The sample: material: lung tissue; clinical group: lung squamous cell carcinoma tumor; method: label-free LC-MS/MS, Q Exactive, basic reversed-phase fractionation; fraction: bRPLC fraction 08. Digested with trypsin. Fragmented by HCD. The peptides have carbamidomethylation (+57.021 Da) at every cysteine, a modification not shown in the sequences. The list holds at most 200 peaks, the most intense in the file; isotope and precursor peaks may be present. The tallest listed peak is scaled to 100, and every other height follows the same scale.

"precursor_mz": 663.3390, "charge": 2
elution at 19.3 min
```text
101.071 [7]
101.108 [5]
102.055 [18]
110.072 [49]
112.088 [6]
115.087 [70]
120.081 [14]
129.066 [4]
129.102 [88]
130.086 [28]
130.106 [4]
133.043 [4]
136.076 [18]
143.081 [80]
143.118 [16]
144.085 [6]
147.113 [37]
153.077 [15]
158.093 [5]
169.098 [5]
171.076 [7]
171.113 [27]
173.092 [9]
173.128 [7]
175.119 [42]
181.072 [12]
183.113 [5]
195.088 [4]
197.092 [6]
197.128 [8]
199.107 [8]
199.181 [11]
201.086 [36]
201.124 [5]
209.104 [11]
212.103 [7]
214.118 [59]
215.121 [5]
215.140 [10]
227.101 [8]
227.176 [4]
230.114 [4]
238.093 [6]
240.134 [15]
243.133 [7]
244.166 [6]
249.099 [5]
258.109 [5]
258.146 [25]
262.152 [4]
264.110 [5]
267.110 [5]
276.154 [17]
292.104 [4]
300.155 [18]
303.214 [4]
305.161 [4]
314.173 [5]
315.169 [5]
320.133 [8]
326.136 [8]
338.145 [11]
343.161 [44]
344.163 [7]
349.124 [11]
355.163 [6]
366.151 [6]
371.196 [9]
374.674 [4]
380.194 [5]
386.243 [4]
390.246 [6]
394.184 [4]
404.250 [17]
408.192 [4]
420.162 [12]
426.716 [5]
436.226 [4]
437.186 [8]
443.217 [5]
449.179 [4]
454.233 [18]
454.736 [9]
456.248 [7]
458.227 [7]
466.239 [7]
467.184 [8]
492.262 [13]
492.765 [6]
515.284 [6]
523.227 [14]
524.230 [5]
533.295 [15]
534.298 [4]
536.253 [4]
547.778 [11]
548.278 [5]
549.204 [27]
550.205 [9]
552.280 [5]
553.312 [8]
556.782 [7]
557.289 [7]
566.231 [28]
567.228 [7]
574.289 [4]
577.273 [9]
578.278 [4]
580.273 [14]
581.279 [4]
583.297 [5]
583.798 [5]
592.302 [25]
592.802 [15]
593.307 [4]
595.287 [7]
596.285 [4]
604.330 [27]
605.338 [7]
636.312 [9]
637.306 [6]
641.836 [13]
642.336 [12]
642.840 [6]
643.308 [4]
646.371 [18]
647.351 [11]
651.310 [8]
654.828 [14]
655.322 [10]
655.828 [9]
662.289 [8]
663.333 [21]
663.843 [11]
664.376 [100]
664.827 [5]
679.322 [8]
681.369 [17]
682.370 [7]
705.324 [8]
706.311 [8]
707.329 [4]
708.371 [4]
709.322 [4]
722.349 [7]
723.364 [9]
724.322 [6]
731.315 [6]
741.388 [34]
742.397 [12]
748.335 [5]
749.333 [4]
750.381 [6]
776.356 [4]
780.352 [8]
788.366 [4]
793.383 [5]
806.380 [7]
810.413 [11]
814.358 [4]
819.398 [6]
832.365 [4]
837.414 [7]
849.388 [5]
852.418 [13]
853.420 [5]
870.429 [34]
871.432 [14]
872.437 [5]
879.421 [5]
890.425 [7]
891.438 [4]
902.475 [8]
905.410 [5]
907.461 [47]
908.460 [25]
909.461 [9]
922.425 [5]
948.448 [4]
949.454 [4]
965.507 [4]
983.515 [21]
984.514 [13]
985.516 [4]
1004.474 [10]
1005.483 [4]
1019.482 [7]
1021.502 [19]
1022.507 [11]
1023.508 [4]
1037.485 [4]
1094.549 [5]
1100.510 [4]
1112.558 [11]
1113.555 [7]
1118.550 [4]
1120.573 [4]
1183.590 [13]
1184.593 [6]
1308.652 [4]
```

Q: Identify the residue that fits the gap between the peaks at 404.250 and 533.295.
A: The interval measures 129.045 and matches glutamate (E), residue mass 129.043.

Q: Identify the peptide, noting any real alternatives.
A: (carb)-VAEIEHAEKEK [99%]

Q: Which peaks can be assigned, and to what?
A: Imm-K at 101.108, Imm-E at 102.055, Imm-H at 110.072, a1 at 115.087, y1-H2O at 129.102, y1-NH3 at 130.086, y1-H2O iso1 at 130.106, b1 at 143.081, b1 iso1 at 144.085, y1 at 147.113, internal AE-CO at 173.092, internal AE at 201.086, internal HA at 209.104, b2 at 214.118, b2 iso1 at 215.121, internal EI-CO at 215.140, internal EI at 243.133, internal EH-H2O at 249.099, y2-H2O at 258.146, internal EH at 267.110, y2 at 276.154, internal AEI at 314.173, a3 at 315.169, internal EHA-H2O at 320.133, internal EHA at 338.145, b3 at 343.161, b3 iso1 at 344.163, y6++ at 371.196, internal IEH at 380.194, y3-H2O at 386.243, y3 at 404.250, y7-H2O++ at 426.716, internal AEIE at 443.217, b4 at 456.248, internal AEKE at 458.227, internal HAEK at 466.239, internal EHAE at 467.184, y8++ at 492.262, y8++ iso1 at 492.765, y4-H2O at 515.284, y4 at 533.295, y4 iso1 at 534.298, y9-H2O++ at 547.778, y9-H2O++ iso1 at 548.278, y9++ at 556.782, y9++ iso1 at 557.289, y10-H2O++ at 583.297, y10-H2O++ iso1 at 583.798, y10++ at 592.302, y10++ iso1 at 592.802, y10++ iso2 at 593.307, y5 at 604.330, y5 iso1 at 605.338, precursor-NH3++ at 654.828, b6 at 722.349, y6 at 741.388, y6 iso1 at 742.397, b7 at 793.383, y7-H2O at 852.418, y7-H2O iso1 at 853.420, y7 at 870.429, y7 iso1 at 871.432, y7 iso2 at 872.437, b8 at 922.425, y8-H2O at 965.507, y8 at 983.515, y8 iso1 at 984.514, y8 iso2 at 985.516, y9-H2O at 1094.549, y9 at 1112.558, y9 iso1 at 1113.555, y10 at 1183.590, y10 iso1 at 1184.593